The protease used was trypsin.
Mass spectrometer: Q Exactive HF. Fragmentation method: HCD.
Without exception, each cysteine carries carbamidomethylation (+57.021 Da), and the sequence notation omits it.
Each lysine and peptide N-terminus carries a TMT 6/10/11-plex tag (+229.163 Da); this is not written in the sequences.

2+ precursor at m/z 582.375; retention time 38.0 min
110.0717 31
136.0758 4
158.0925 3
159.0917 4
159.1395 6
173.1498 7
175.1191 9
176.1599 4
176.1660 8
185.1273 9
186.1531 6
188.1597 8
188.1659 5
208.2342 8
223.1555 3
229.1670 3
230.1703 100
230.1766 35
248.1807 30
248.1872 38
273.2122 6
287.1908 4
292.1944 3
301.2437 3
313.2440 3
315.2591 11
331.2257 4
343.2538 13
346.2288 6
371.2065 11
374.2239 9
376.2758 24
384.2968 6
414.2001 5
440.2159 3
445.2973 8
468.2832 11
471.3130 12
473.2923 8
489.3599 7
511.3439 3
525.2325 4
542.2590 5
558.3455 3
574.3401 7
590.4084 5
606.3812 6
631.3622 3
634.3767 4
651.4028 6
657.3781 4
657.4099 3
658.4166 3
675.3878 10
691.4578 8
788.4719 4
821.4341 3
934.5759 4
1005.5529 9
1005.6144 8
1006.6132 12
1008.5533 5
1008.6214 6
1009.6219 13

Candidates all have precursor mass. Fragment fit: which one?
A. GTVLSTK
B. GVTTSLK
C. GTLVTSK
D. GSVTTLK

D
Match counts for b and y ions: 3 for A, 5 for B, 3 for C and 11 for D.

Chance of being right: 99%
Assigned peaks:
* 230.1703 = whole tag
* 287.1908 = b1
* 346.2288 = y4^2
* 374.2239 = b2
* 376.2758 = y1
* 445.2973 = a3
* 473.2923 = b3
* 489.3599 = y2
* 574.3401 = b4
* 590.4084 = y3
* 657.3781 = b5-H2O
* 675.3878 = b5
* 691.4578 = y4
* 788.4719 = b6